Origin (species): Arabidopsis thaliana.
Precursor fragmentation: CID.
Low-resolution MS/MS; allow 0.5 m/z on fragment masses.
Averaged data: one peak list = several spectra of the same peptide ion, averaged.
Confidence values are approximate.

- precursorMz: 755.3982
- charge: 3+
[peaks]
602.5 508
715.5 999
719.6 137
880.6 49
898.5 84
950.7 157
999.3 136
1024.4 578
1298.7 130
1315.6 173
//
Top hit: (+304.21)-LALLPHQETPSGC(+57.02)FFSR (0.60)
Identified fragments: y11+ at 1315.6 | b3+ at 602.5 | b4+ at 715.5 | y11-NH3+ at 1298.7